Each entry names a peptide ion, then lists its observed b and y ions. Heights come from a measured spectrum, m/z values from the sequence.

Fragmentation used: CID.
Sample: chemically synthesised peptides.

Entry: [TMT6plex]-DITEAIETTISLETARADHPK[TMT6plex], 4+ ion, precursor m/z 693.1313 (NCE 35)
237.168, 0.02 [y2(2+)]
305.697, 0.04 [y3(2+)]
345.197, 0.02 [b1]
375.551, 0.01 [y8(3+)]
376.276, 0.10 [y1]
398.729, 0.01 [y5(2+)]
418.565, 0.01 [y9(3+)]
456.260, 0.01 [y10(3+)]
458.281, 0.04 [b2]
473.328, 0.33 [y2]
476.780, 0.04 [y6(2+)]
485.270, 0.02 [y11(3+)]
512.298, 0.05 [y7(2+)]
522.965, 0.04 [y12(3+)]
556.647, 0.05 [y13(3+)]
559.329, 0.06 [b3]
562.822, 0.17 [y8(2+)]
590.330, 0.13 [y14(3+)]
610.387, 0.17 [y3]
627.344, 0.38 [y9(2+)]
633.344, 0.13 [y15(3+)]
671.039, 0.15 [y16(3+)]
683.886, 0.19 [y10(2+)]
725.414, 0.02 [y4]
727.402, 1.00 [y11(2+)]
737.732, 0.05 [y18(3+)]
759.409, 0.45 [b5]
766.399, 0.37 [b19(3+)]
771.415, 0.07 [y19(3+)]
783.944, 0.35 [y12(2+)]
796.451, 0.04 [y5]
798.750, 0.04 [b20(3+)]
809.109, 0.03 [y20(3+)]
834.468, 0.34 [y13(2+)]
872.493, 0.30 [b6]
884.991, 0.18 [y14(2+)]
949.513, 0.25 [y15(2+)]
952.553, 0.01 [y6]
987.533, 0.04 [b16(2+)]
1001.535, 0.14 [b7]
1006.055, 0.01 [y16(2+)]
1023.052, 0.01 [b17(2+)]
1023.590, 0.01 [y7]
1041.573, 0.01 [y17(2+)]
1080.565, 0.29 [b18(2+)]
1102.583, 0.02 [b8]
1149.095, 0.06 [b19(2+)]
1203.631, 0.01 [b9]

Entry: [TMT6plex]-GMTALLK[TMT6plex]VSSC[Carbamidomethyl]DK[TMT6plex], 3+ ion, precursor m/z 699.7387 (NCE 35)
287.192, 0.03 [b1]
376.276, 0.37 [y1]
418.232, 0.04 [b2]
491.303, 0.06 [y2]
519.280, 0.04 [b3]
587.375, 0.45 [b7(2+)]
590.317, 0.08 [b4]
636.909, 0.33 [b8(2+)]
641.365, 0.15 [y7(2+)]
651.333, 0.07 [y3]
680.425, 0.22 [b9(2+)]
703.401, 0.04 [b5]
723.941, 0.04 [b10(2+)]
738.365, 0.08 [y4]
754.450, 0.07 [y9(2+)]
789.968, 0.08 [y10(2+)]
803.957, 0.08 [b11(2+)]
816.485, 0.07 [b6]
825.397, 0.23 [y5]
840.492, 0.13 [y11(2+)]
861.470, 1.00 [b12(2+)]
906.012, 0.08 [y12(2+)]
924.466, 0.15 [y6]
1272.811, 0.01 [b8]
1281.724, 0.02 [y7]
1394.808, 0.01 [y8]

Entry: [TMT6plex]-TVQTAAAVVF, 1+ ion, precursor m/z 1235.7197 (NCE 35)
430.286, 0.02 [b2]
558.345, 0.06 [b3]
659.393, 0.07 [b4]
730.430, 0.18 [b5]
801.467, 0.32 [b6]
872.504, 0.65 [b7]
971.572, 1.00 [b8]
1070.641, 0.86 [b9]

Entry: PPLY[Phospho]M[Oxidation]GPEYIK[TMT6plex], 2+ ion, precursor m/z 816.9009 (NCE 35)
308.197, 0.03 [b3]
376.276, 0.44 [y1]
439.763, 0.01 [y5(2+)]
489.360, 0.19 [y2]
551.227, 0.15 [b4]
652.423, 0.26 [y3]
663.306, 0.04 [y8(2+)]
698.262, 0.05 [b5]
719.848, 0.07 [y9(2+)]
755.283, 0.12 [b6]
768.375, 1.00 [y10(2+)]
781.466, 0.05 [y4]
878.518, 0.21 [y5]
935.540, 0.28 [y6]
981.379, 0.14 [b8]
1082.575, 0.07 [y7]
1144.442, 0.05 [b9]
1257.526, 0.19 [b10]
1325.605, 0.03 [y8]
1438.689, 0.02 [y9]

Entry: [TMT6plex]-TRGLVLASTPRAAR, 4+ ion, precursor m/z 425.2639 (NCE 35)
175.119, 0.03 [y1]
244.163, 0.08 [b2(2+)]
272.674, 0.03 [b3(2+)]
277.159, 0.08 [y8(3+)]
285.677, 0.08 [y5(2+)]
317.193, 0.06 [y3]
329.216, 0.03 [b4(2+)]
347.877, 0.02 [y10(3+)]
378.750, 0.08 [b5(2+)]
379.717, 0.08 [y7(2+)]
404.579, 1.00 [y12(3+)]
435.292, 0.08 [b6(2+)]
456.613, 0.05 [y13(3+)]
461.287, 0.08 [b11(3+)]
470.811, 0.22 [b7(2+)]
471.778, 0.29 [y9(2+)]
484.966, 0.05 [b12(3+)]
487.319, 0.02 [b2]
508.646, 0.13 [b13(3+)]
514.327, 0.67 [b8(2+)]
521.312, 0.14 [y10(2+)]
564.851, 0.08 [b9(2+)]
577.854, 0.03 [y11(2+)]
606.365, 0.06 [y12(2+)]

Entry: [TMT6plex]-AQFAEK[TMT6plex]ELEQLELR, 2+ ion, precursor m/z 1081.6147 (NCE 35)
417.246, 0.06 [y3]
429.266, 0.21 [b2]
530.330, 0.11 [y4]
576.334, 0.30 [b3]
631.861, 0.06 [b7(2+)]
647.371, 0.26 [b4]
658.388, 0.55 [y5]
688.403, 0.20 [b8(2+)]
693.911, 0.42 [y9(2+)]
752.924, 0.30 [b9(2+)]
758.433, 0.04 [y10(2+)]
776.414, 0.36 [b5]
787.431, 0.24 [y6]
793.951, 0.20 [y11(2+)]
816.953, 0.65 [b10(2+)]
867.485, 0.26 [y12(2+)]
873.496, 0.42 [b11(2+)]
900.515, 0.70 [y7]
931.515, 0.39 [y13(2+)]
938.017, 0.93 [b12(2+)]
994.559, 0.81 [b13(2+)]
1029.557, 0.27 [y8]
1133.672, 0.27 [b6]
1262.714, 0.64 [b7]
1375.799, 0.36 [b8]
1386.815, 0.74 [y9]
1504.841, 1.00 [b9]
1515.858, 0.39 [y10]
1586.895, 0.51 [y11]
1632.900, 0.31 [b10]
1733.964, 0.31 [y12]
1745.984, 0.22 [b11]
1862.022, 0.18 [y13]
1875.026, 0.78 [b12]
1988.110, 0.42 [b13]

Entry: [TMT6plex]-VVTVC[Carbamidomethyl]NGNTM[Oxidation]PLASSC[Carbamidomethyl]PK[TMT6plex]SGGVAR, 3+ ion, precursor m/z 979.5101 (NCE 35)
329.239, 0.20 [b1]
428.307, 0.40 [b2]
500.809, 0.20 [y8(2+)]
529.355, 0.20 [b3]
628.423, 0.40 [b4]
667.856, 0.40 [y11(2+)]
703.375, 0.40 [y12(2+)]
788.454, 0.20 [b5]
808.443, 1.00 [y14(2+)]
902.497, 0.20 [b6]
1000.610, 0.20 [y8]
1018.017, 0.20 [y18(2+)]
1155.054, 0.20 [y20(2+)]
1174.609, 0.20 [b9]
1204.588, 0.20 [y21(2+)]
1255.112, 0.40 [y22(2+)]
1304.646, 0.60 [y23(2+)]
1321.644, 0.40 [b10]
1334.705, 0.40 [y11]
1381.706, 0.20 [b23(2+)]
1405.742, 0.20 [y12]
1615.879, 0.40 [y14]

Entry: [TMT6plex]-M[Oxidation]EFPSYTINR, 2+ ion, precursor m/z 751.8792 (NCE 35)
289.162, 0.04 [y2]
377.206, 0.09 [b1]
402.246, 0.05 [y3]
503.294, 0.09 [y4]
506.248, 0.42 [b2]
653.317, 0.42 [b3]
666.357, 0.09 [y5]
837.401, 0.08 [b5]
850.442, 0.93 [y7]
997.510, 1.00 [y8]
1000.465, 0.13 [b6]
1101.512, 0.12 [b7]
1126.553, 0.39 [y9]
1214.596, 0.09 [b8]
1328.639, 0.14 [b9]

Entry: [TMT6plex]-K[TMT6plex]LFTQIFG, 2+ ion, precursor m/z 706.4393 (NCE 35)
474.818, 0.07 [b4(2+)]
538.847, 1.00 [b5(2+)]
587.428, 0.04 [b1]
595.389, 0.76 [b6(2+)]
668.923, 0.33 [b7(2+)]
847.581, 0.04 [b3]
948.628, 0.03 [b4]
1076.687, 0.05 [b5]
1189.771, 0.02 [b6]